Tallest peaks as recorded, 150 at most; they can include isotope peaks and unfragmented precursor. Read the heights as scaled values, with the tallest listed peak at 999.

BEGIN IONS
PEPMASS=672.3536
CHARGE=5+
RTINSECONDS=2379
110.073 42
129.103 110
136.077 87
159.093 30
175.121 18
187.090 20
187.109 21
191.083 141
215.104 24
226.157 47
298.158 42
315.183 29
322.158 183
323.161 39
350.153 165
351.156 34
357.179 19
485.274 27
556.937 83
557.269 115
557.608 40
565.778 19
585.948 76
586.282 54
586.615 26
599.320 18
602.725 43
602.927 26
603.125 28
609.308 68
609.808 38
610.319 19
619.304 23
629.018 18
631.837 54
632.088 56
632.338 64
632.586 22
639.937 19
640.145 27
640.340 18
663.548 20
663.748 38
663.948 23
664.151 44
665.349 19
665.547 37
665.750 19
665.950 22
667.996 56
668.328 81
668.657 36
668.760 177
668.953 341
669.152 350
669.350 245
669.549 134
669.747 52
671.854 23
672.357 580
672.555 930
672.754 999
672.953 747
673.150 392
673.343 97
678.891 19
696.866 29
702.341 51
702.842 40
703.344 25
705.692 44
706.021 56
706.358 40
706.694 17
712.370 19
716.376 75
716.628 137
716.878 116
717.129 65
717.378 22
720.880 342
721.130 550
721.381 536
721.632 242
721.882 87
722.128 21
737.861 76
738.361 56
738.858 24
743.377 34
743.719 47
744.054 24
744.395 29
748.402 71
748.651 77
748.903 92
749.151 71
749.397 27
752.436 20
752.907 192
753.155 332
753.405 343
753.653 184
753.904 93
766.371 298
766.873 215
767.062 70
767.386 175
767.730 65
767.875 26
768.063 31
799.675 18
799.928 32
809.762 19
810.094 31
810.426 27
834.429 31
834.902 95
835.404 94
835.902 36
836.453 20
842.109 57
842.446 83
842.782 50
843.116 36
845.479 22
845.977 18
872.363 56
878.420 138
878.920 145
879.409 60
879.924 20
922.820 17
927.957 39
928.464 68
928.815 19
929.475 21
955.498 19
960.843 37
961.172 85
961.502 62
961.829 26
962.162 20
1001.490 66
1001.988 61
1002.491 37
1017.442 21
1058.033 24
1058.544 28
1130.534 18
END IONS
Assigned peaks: y1+ (175.121), y10++ (609.308), y12++ (702.341), y13++ (737.861), y14++ (766.371), y15++ (834.902), y15+++ (556.937), y16++ (878.420), y16+++ (585.948), y17++ (927.957), y18++ (1001.490), y18+++ (667.996), y19++ (1058.033), y19+++ (705.692), y20+++ (743.377), y21+++ (767.062), y22+++ (809.762), y23+++ (842.109), y27+++ (960.843), b2+ (350.153), b7+ (834.429), b12++ (678.891), b13++ (752.436), b15++ (845.479), y5-H2O+ (599.320), a2+ (322.158), precursor-H2O^5 (668.760), precursor-NH3^5 (668.953), precursor^5 (672.357), internal-PTGT (357.179), imm(H) (110.073), imm(Y) (136.077), imm(W) (159.093), a2+ isotope (323.161), b2+ isotope (351.156), y15+++ isotope (557.269), y15+++ 2nd isotope (557.608), y16+++ isotope (586.282), y16+++ 2nd isotope (586.615), y10++ isotope (609.808), y18+++ isotope (668.328), y18+++ 2nd isotope (668.657), precursor-NH3^5 isotope (669.152), precursor-NH3^5 2nd isotope (669.350), precursor-NH3^5 3rd isotope (669.549), precursor^5 isotope (672.555), precursor^5 2nd isotope (672.754), precursor^5 3rd isotope (672.953), y12++ isotope (702.842), y12++ 2nd isotope (703.344), y19+++ isotope (706.021), y19+++ 2nd isotope (706.358), y19+++ 3rd isotope (706.694), y13++ isotope (738.361), y13++ 2nd isotope (738.858), y14++ isotope (766.873), y22+++ isotope (810.094), y22+++ 2nd isotope (810.426), y15++ isotope (835.404), y15++ 2nd isotope (835.902), y23+++ isotope (842.446), y23+++ 2nd isotope (842.782), y23+++ 3rd isotope (843.116), b15++ isotope (845.977), y16++ isotope (878.920), y17++ isotope (928.464), y27+++ isotope (961.172), y27+++ 2nd isotope (961.502), y27+++ 3rd isotope (961.829), y18++ isotope (1001.988), y18++ 2nd isotope (1002.491), y19++ isotope (1058.544)
Candidate: YWKPTGTPKALIFVSHGAGEHSGRYEELAR
How sure: secure
Bonds covered: 16 of 29; Organism: Homo sapiens; Order not fixed by the main ion series: Y1-W2, P4-T7, G19-E20, H21-A29

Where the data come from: The sample is from Homo sapiens. Protease used: trypsin. Fragmentation used: HCD.